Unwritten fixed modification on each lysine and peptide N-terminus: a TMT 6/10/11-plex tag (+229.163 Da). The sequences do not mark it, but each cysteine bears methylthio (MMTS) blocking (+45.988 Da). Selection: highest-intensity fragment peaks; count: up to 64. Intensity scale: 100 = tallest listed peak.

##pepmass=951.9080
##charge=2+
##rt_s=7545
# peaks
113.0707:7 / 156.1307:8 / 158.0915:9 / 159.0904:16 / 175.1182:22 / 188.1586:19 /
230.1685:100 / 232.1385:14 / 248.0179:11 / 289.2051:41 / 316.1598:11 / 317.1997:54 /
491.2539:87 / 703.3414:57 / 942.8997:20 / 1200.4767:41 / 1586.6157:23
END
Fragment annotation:
- 158.0915: y1-NH3
- 159.0904: imm(W)
- 175.1182: y1
- 230.1685: cleaved tag
- 232.1385: y2
- 289.2051: a1
- 316.1598: y3-NH3
- 317.1997: b1
- 491.2539: y5
- 703.3414: b5
- 942.8997: p-H2O 2+
- 1200.4767: y11
- 1586.6157: y15
Possible sequences:
1. SPSSDSWTCADASTGR 90%
PTMs: only the fixed ones; Molecular formula: C73[13C]4H120N21[15N]O30S2; Error: -3.8 ppm; Intensity explained: 92%; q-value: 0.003; Precursor neutral mass: 1901.801 Da

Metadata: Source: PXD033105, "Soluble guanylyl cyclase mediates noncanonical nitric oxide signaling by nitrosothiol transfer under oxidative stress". The study covers Mus musculus and Rattus norvegicus. The protease here was trypsin. Source instrument: Q Exactive HF.